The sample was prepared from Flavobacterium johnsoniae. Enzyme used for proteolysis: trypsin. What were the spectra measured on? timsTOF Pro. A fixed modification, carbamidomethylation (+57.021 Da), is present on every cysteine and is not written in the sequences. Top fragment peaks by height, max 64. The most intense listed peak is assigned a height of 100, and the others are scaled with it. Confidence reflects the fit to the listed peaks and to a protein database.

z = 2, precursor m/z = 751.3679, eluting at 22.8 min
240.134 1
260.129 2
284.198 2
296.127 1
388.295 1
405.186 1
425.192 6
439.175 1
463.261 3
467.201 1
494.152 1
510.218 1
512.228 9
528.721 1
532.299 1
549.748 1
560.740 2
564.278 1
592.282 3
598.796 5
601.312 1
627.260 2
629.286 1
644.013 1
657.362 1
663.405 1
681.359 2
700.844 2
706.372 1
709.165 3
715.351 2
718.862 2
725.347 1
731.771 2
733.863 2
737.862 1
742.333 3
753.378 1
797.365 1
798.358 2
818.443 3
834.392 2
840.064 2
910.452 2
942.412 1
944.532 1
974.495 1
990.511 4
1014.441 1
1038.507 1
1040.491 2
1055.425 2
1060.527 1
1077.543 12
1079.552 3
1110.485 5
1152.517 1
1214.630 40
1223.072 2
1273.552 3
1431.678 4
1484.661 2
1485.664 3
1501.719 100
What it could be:
1. TWHSN[Deamidated]GIIESTQK: moderate, 70%
Peak assignments:
1077.54	y10
512.23	b4
425.19	b3
598.80	y11-H2O++
990.51	y9
592.28	y5
627.26	b5
910.45	b8
700.84	y12++
1060.53	y10-NH3
797.37	b7